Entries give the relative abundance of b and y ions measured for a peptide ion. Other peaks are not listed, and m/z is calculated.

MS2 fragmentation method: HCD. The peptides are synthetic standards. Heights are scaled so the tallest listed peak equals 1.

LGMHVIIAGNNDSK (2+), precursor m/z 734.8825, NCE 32
Mz=147.113; abundance=0.438; label=y1
Mz=171.113; abundance=0.142; label=b2
Mz=234.145; abundance=0.358; label=y2
Mz=439.212; abundance=0.664; label=b4
Mz=463.215; abundance=0.161; label=y4
Mz=538.281; abundance=0.791; label=b5
Mz=584.309; abundance=0.270; label=y11 2+
Mz=634.279; abundance=0.491; label=y6
Mz=651.365; abundance=0.450; label=b6
Mz=705.316; abundance=0.562; label=y7
Mz=764.449; abundance=0.151; label=b7
Mz=818.400; abundance=0.583; label=y8
Mz=835.486; abundance=0.230; label=b8
Mz=931.484; abundance=1.000; label=y9
Mz=1030.553; abundance=0.474; label=y10

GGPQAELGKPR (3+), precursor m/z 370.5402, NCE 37
Mz=115.050; abundance=0.127; label=b2
Mz=136.589; abundance=0.017; label=y2 2+
Mz=175.119; abundance=0.285; label=y1
Mz=200.637; abundance=0.012; label=y3 2+
Mz=212.103; abundance=0.019; label=b3
Mz=229.148; abundance=0.042; label=y4 2+
Mz=272.172; abundance=0.849; label=y2
Mz=285.690; abundance=0.135; label=y5 2+
Mz=340.162; abundance=0.005; label=b4
Mz=350.211; abundance=0.023; label=y6 2+
Mz=385.730; abundance=0.046; label=y7 2+
Mz=400.267; abundance=0.119; label=y3
Mz=411.199; abundance=0.004; label=b5
Mz=449.759; abundance=0.012; label=y8 2+
Mz=457.288; abundance=1.000; label=y4
Mz=498.285; abundance=0.007; label=y9 2+
Mz=570.372; abundance=0.422; label=y5
Mz=699.415; abundance=0.210; label=y6
Mz=770.452; abundance=0.185; label=y7
Mz=898.510; abundance=0.045; label=y8

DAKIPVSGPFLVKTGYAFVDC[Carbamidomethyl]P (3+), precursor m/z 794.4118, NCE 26
Mz=116.071; abundance=1.000; label=y1
Mz=276.101; abundance=0.479; label=y2
Mz=315.166; abundance=0.264; label=b3
Mz=391.128; abundance=0.215; label=y3
Mz=428.250; abundance=0.696; label=b4
Mz=490.197; abundance=0.074; label=y4
Mz=563.319; abundance=0.095; label=b11 2+
Mz=624.372; abundance=0.117; label=b6
Mz=711.404; abundance=0.106; label=b7
Mz=768.425; abundance=0.160; label=b8
Mz=837.467; abundance=0.142; label=b16 2+
Mz=872.985; abundance=0.399; label=b17 2+
Mz=946.519; abundance=0.618; label=b18 2+
Mz=996.054; abundance=0.317; label=b19 2+
Mz=1012.546; abundance=0.130; label=b10
Mz=1053.567; abundance=0.820; label=b20 2+
Mz=1125.630; abundance=0.130; label=b11
Mz=1133.583; abundance=0.424; label=b21 2+
Mz=1133.601; abundance=0.424; label=y21 2+
Mz=1224.699; abundance=0.155; label=b12

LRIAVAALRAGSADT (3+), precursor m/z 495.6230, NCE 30
Mz=120.066; abundance=0.297; label=y1
Mz=227.660; abundance=0.007; label=b4 2+
Mz=235.092; abundance=0.079; label=y2
Mz=270.192; abundance=0.016; label=b2
Mz=312.713; abundance=0.010; label=b6 2+
Mz=348.232; abundance=0.004; label=b7 2+
Mz=383.277; abundance=0.004; label=b3
Mz=454.314; abundance=0.050; label=b4
Mz=482.824; abundance=0.066; label=b9 2+
Mz=518.343; abundance=0.014; label=b10 2+
Mz=546.854; abundance=0.054; label=b11 2+
Mz=553.382; abundance=0.068; label=b5
Mz=590.370; abundance=0.176; label=b12 2+
Mz=624.419; abundance=0.058; label=b6
Mz=625.888; abundance=0.459; label=b13 2+
Mz=677.321; abundance=0.014; label=y7
Mz=683.402; abundance=1.000; label=b14 2+
Mz=695.456; abundance=0.044; label=b7
Mz=790.405; abundance=0.012; label=y8
Mz=808.540; abundance=0.006; label=b8
Mz=861.442; abundance=0.010; label=y9

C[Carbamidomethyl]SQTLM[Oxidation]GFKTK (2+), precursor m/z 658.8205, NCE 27
Mz=147.113; abundance=0.521; label=y1
Mz=248.070; abundance=0.560; label=b2
Mz=248.160; abundance=0.727; label=y2
Mz=376.129; abundance=0.425; label=b3
Mz=376.255; abundance=0.481; label=y3
Mz=477.176; abundance=0.491; label=b4
Mz=523.324; abundance=0.093; label=y4
Mz=535.289; abundance=0.267; label=y9 2+
Mz=578.805; abundance=0.428; label=y10 2+
Mz=580.345; abundance=0.735; label=y5
Mz=585.768; abundance=0.082; label=b10 2+
Mz=590.260; abundance=0.173; label=b5
Mz=727.381; abundance=0.824; label=y6
Mz=737.296; abundance=0.144; label=b6
Mz=840.465; abundance=0.716; label=y7
Mz=941.512; abundance=1.000; label=y8
Mz=1069.571; abundance=0.490; label=y9
Mz=1156.603; abundance=0.165; label=y10
Mz=1170.528; abundance=0.190; label=b10

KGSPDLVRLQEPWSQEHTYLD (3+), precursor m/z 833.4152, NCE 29
Mz=134.045; abundance=0.058; label=y1
Mz=186.124; abundance=0.403; label=b2
Mz=247.129; abundance=0.432; label=y2
Mz=273.156; abundance=0.463; label=b3
Mz=410.192; abundance=0.084; label=y3
Mz=427.248; abundance=0.097; label=b8 2+
Mz=485.235; abundance=0.220; label=b5
Mz=511.240; abundance=0.086; label=y4
Mz=547.819; abundance=0.126; label=b10 2+
Mz=612.341; abundance=0.575; label=b11 2+
Mz=638.286; abundance=0.106; label=y10 2+
Mz=648.299; abundance=0.372; label=y5
Mz=660.867; abundance=0.108; label=b12 2+
Mz=753.907; abundance=0.202; label=b13 2+
Mz=777.341; abundance=0.135; label=y6
Mz=797.423; abundance=0.190; label=b14 2+
Mz=861.452; abundance=0.319; label=b15 2+
Mz=905.400; abundance=0.062; label=y7
Mz=925.973; abundance=1.000; label=b16 2+
Mz=950.963; abundance=0.049; label=y15 2+
Mz=992.432; abundance=0.119; label=y8
Mz=994.503; abundance=0.407; label=b17 2+
Mz=1007.505; abundance=0.181; label=y16 2+
Mz=1045.027; abundance=0.222; label=b18 2+
Mz=1113.545; abundance=0.404; label=y18 2+
Mz=1126.558; abundance=0.057; label=b19 2+
Mz=1157.061; abundance=0.206; label=y19 2+
Mz=1185.572; abundance=0.440; label=y20 2+
Mz=1223.674; abundance=0.101; label=b11
Mz=1275.564; abundance=0.140; label=y10

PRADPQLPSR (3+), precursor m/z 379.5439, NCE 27
Mz=175.119; abundance=0.124; label=y1
Mz=180.106; abundance=0.149; label=y3 2+
Mz=220.616; abundance=0.152; label=b4 2+
Mz=236.648; abundance=0.006; label=y4 2+
Mz=254.161; abundance=0.023; label=b2
Mz=262.151; abundance=0.061; label=y2
Mz=269.143; abundance=0.072; label=b5 2+
Mz=325.198; abundance=0.006; label=b3
Mz=333.172; abundance=0.163; label=b6 2+
Mz=349.203; abundance=0.030; label=y6 2+
Mz=359.204; abundance=1.000; label=y3
Mz=389.714; abundance=0.024; label=b7 2+
Mz=440.225; abundance=0.442; label=b4
Mz=442.235; abundance=0.006; label=y8 2+
Mz=472.288; abundance=0.234; label=y4
Mz=537.278; abundance=0.067; label=b5
Mz=600.346; abundance=0.031; label=y5
Mz=665.337; abundance=0.520; label=b6
Mz=697.399; abundance=0.011; label=y6
Mz=778.421; abundance=0.032; label=b7

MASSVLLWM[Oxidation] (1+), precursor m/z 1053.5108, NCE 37
Mz=166.053; abundance=0.543; label=y1
Mz=203.085; abundance=0.561; label=b2
Mz=290.117; abundance=0.292; label=b3
Mz=352.133; abundance=1.000; label=y2
Mz=377.149; abundance=0.157; label=b4
Mz=465.217; abundance=0.080; label=y3
Mz=476.217; abundance=0.233; label=b5
Mz=578.301; abundance=0.023; label=y4
Mz=589.301; abundance=0.091; label=b6
Mz=888.465; abundance=0.023; label=b8

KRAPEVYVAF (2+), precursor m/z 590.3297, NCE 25
Mz=166.086; abundance=0.221; label=y1
Mz=237.123; abundance=0.414; label=y2
Mz=285.203; abundance=0.008; label=b2
Mz=291.672; abundance=0.007; label=b5 2+
Mz=336.192; abundance=0.063; label=y3
Mz=341.206; abundance=0.046; label=b6 2+
Mz=356.240; abundance=0.017; label=b3
Mz=422.737; abundance=0.416; label=b7 2+
Mz=472.272; abundance=1.000; label=b8 2+
Mz=499.255; abundance=0.038; label=y4
Mz=507.790; abundance=0.812; label=b9 2+
Mz=582.336; abundance=0.067; label=b5
Mz=598.324; abundance=0.005; label=y5
Mz=681.404; abundance=0.237; label=b6
Mz=824.419; abundance=0.006; label=y7
Mz=844.468; abundance=0.450; label=b7
Mz=943.536; abundance=0.500; label=b8
Mz=1014.573; abundance=0.139; label=b9
Mz=1051.557; abundance=0.008; label=y9

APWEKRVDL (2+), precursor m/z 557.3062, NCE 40
Mz=132.102; abundance=0.044; label=y1
Mz=169.097; abundance=0.187; label=b2
Mz=247.129; abundance=0.028; label=y2
Mz=355.176; abundance=0.036; label=b3
Mz=473.261; abundance=0.155; label=y7 2+
Mz=484.219; abundance=0.012; label=b4
Mz=491.759; abundance=0.058; label=b8 2+
Mz=502.298; abundance=0.115; label=y4
Mz=521.788; abundance=0.393; label=y8 2+
Mz=630.393; abundance=0.542; label=y5
Mz=759.436; abundance=0.893; label=y6
Mz=945.515; abundance=1.000; label=y7
Mz=1042.568; abundance=0.081; label=y8

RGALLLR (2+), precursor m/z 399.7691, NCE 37
Mz=175.119; abundance=1.000; label=y1
Mz=214.130; abundance=0.010; label=b2
Mz=285.167; abundance=0.071; label=b3
Mz=288.203; abundance=0.074; label=y2
Mz=398.251; abundance=0.560; label=b4
Mz=401.287; abundance=0.074; label=y3
Mz=511.335; abundance=0.663; label=b5
Mz=514.371; abundance=0.107; label=y4
Mz=585.408; abundance=0.130; label=y5
Mz=624.419; abundance=0.116; label=b6
Mz=642.430; abundance=0.547; label=y6

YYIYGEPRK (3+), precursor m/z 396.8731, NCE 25
Mz=147.113; abundance=0.018; label=y1
Mz=200.637; abundance=0.104; label=y3 2+
Mz=293.669; abundance=0.056; label=y5 2+
Mz=303.214; abundance=0.009; label=y2
Mz=327.134; abundance=0.203; label=b2
Mz=375.201; abundance=0.685; label=y6 2+
Mz=400.267; abundance=0.448; label=y3
Mz=431.743; abundance=0.746; label=y7 2+
Mz=440.218; abundance=0.062; label=b3
Mz=513.274; abundance=0.510; label=y8 2+
Mz=529.309; abundance=0.058; label=y4
Mz=586.331; abundance=0.872; label=y5
Mz=603.281; abundance=0.014; label=b4
Mz=749.394; abundance=1.000; label=y6
Mz=862.478; abundance=0.044; label=y7

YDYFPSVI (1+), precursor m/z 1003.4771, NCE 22
Mz=231.170; abundance=0.032; label=y2
Mz=279.098; abundance=0.018; label=b2
Mz=318.202; abundance=0.013; label=y3
Mz=415.255; abundance=1.000; label=y4
Mz=442.161; abundance=0.162; label=b3
Mz=562.324; abundance=0.118; label=y5
Mz=589.229; abundance=0.103; label=b4
Mz=686.282; abundance=0.031; label=b5
Mz=725.387; abundance=0.023; label=y6
Mz=773.314; abundance=0.039; label=b6
Mz=872.383; abundance=0.228; label=b7

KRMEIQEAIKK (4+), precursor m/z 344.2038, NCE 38
Mz=147.113; abundance=0.695; label=y1
Mz=230.168; abundance=0.052; label=y4 2+
Mz=273.147; abundance=0.172; label=b4 2+
Mz=275.208; abundance=1.000; label=y2
Mz=285.203; abundance=0.091; label=b2
Mz=329.689; abundance=0.251; label=b5 2+
Mz=388.292; abundance=0.235; label=y3
Mz=416.244; abundance=0.041; label=b3
Mz=459.329; abundance=0.211; label=y4
Mz=545.286; abundance=0.558; label=b4
Mz=588.372; abundance=0.042; label=y5
Mz=614.348; abundance=0.065; label=b10 2+
Mz=658.370; abundance=0.245; label=b5
Mz=786.429; abundance=0.051; label=b6